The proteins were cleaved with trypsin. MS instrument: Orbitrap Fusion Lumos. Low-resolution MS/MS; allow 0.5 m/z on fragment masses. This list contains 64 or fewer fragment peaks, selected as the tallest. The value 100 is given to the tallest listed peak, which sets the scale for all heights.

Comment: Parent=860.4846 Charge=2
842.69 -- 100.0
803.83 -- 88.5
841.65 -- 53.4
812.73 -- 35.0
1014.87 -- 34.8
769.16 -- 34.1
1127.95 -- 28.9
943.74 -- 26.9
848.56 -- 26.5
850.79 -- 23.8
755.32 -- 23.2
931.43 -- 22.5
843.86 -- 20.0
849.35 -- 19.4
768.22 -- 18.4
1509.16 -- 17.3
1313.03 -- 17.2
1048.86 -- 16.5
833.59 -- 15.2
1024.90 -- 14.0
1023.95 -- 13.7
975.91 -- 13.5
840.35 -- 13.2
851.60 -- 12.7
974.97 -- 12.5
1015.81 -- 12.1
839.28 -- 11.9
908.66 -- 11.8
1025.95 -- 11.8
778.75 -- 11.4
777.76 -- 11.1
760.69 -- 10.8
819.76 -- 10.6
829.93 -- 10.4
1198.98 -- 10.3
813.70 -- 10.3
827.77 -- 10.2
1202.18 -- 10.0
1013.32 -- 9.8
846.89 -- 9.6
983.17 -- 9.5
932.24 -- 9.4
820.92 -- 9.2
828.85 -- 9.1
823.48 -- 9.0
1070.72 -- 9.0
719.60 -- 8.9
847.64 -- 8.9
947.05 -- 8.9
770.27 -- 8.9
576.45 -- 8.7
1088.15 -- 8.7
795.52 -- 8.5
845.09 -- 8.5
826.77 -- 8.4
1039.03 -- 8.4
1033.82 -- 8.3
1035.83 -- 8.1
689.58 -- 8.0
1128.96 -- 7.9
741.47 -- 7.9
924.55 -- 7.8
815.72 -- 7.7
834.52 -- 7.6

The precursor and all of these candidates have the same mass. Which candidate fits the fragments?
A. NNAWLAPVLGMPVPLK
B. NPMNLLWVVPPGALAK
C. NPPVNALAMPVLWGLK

Answer: C

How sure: 99%
Peak identities:
y7+ 812.73
y8+ +M 943.74
y9+ +A 1014.87
y10+ +L 1127.95
y11+ +A 1198.98
y12+ +N 1313.03
y14+ +PV 1509.16
y14++ 755.32
y15++ +P 803.83
b8+ 777.76
b9+ +M 908.66
b6-NH3+ 576.45
b7-NH3+ 689.58
b8-NH3+ 760.69
y7+ M+1 813.70
y9+ M+1 1015.81
y10+ M+1 1128.96